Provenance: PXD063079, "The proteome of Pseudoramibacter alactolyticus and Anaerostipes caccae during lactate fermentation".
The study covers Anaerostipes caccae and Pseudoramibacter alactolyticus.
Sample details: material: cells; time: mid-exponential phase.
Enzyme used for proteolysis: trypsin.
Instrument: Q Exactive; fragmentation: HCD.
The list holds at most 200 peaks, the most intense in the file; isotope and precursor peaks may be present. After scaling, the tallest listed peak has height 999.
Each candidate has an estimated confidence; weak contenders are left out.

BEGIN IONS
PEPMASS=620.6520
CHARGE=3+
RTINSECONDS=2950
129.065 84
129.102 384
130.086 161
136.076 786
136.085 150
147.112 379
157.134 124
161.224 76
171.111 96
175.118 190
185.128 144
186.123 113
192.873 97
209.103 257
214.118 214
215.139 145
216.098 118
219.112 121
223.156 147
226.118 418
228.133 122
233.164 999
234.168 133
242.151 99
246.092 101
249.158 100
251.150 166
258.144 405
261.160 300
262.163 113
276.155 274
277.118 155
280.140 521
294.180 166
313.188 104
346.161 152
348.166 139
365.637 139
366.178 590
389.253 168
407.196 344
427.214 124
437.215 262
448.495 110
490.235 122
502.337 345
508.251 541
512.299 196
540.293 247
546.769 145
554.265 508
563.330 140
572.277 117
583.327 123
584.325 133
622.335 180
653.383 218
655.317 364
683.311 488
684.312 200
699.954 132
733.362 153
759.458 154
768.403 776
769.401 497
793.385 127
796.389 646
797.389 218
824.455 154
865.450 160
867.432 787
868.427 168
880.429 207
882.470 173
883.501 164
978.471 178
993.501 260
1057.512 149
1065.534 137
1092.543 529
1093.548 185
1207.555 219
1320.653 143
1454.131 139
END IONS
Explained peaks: y1 +K 147.112 | y2 +E 276.155 | y3 +M 407.196 | y4 +F 554.265 | y5 +E 683.311 | y6 +L 796.389 | y7 +A 867.432 | y9 +PQ 1092.543 | y9^2+ 546.769 | y10 +D 1207.555 | y11 +L 1320.653 | b2 +LF 261.160 | b5 +AAH 540.293 | b6 +L 653.383 | b7 +D 768.403 | b8 +P 865.450 | b9 +Q 993.501 | y1-H2O 129.102 | y1-NH3 130.086 | y2-H2O 258.144 | y8-NH3 978.471 | a2 233.164 | a5 512.299 | internal AL-CO 157.134 | internal AL 185.128 | internal AH 209.103 | internal FA 219.112 | internal HL-CO 223.156 | internal PQ 226.118 | internal HL 251.150 | internal EF 277.118 | internal AAH 280.140 | internal QAL 313.188 | internal HLD 366.178 | internal AHLD 437.215 | a2 M+1 234.168 | b2 M+1 262.163 | y5 M+1 684.312 | b7 M+1 769.401 | y6 M+1 797.389 | y7 M+1 868.427 | y9 M+1 1093.548
Best hit: LFAAHLDPQALEFMEK (99%)
Modified residues: none; Molecular formula: C86H130N20O24S; Explained intensity: 65%